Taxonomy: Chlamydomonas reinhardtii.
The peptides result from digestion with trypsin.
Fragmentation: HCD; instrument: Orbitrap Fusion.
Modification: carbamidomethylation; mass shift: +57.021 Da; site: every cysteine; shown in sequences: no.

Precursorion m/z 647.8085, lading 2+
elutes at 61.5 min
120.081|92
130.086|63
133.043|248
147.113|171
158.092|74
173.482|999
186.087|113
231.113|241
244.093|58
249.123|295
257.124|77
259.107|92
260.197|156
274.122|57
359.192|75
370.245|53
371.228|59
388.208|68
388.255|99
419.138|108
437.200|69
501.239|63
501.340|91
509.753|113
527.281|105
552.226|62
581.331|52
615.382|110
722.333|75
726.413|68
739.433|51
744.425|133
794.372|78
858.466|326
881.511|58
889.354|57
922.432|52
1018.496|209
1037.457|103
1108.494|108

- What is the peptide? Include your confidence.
  * EFCNENLQLK [0.99]

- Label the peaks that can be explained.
  858.47,y7
249.12,a2
133.04,imm(C(cam))
1018.50,y8
147.11,y1
260.20,y2
744.43,y6
509.75,y8 2+
615.38,y5
419.14,b3-H2O
388.26,y3
120.08,imm(F)
259.11,b2-H2O
501.34,y4
726.41,y6-H2O
130.09,y1-NH3
501.24,y8-NH3 2+
371.23,y3-NH3
244.09,internal NE
889.35,b7-H2O
370.25,y3-H2O
Probably mixed in: EAVDAAVIPAPDK (2+), giving y3 359.19, y5 527.28, y7 739.43, y9 881.51